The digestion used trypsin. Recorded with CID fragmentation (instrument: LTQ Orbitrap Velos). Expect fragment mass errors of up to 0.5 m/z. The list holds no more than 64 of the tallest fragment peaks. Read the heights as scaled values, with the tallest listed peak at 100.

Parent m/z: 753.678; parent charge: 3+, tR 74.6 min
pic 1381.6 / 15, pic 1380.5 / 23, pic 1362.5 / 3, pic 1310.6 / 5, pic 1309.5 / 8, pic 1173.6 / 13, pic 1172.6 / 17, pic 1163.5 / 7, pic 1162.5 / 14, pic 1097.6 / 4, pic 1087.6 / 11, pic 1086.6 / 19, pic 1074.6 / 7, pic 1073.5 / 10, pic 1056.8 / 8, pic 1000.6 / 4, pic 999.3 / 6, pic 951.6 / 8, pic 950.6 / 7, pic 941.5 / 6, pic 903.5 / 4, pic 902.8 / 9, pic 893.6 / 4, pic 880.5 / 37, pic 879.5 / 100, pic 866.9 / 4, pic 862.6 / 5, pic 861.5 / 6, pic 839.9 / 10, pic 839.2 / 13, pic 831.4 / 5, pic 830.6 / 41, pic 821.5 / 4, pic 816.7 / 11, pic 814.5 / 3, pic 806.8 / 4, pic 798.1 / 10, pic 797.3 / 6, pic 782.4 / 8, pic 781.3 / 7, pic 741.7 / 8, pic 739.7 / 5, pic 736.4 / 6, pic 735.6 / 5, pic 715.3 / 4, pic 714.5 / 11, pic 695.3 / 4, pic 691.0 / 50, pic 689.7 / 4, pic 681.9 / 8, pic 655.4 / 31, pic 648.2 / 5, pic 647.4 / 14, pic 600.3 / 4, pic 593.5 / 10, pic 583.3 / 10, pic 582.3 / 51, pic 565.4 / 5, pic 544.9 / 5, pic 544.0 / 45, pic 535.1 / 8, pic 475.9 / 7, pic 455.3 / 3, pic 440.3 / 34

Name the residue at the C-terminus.
That is arginine (R).

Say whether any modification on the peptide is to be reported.
No, nothing to report.

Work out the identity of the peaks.
y7^2	440.3
y8^2	475.9
y4	582.3
y4 M+1	583.3
b10^2	655.4
b11^2	691.0
y5	695.3
b6	781.3
y6	782.4
y13^2	797.3
b14-H2O^2	830.6
b14^2 or y14-H2O^2	839.2
y7-H2O	861.5
y7	879.5
y7 M+1	880.5
y8	950.6
b8	999.3
y9	1097.6
b9	1162.5
b9 M+1	1163.5
b10	1309.5
b10 M+1	1310.6
b11-H2O	1362.5
b11	1380.5
b11 M+1	1381.6

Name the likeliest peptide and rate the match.
YSQWTDSMYFAPSIPYFR
Confidence in the match: 99%

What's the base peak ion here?
The ion y7 gives the peak at m/z 879.5; it corresponds to the last 7 residues (PSIPYFR), charge 1+.

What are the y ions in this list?
y4, y5, y6, y7, y8, y9 and y13.

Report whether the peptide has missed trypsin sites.
The peptide contains none.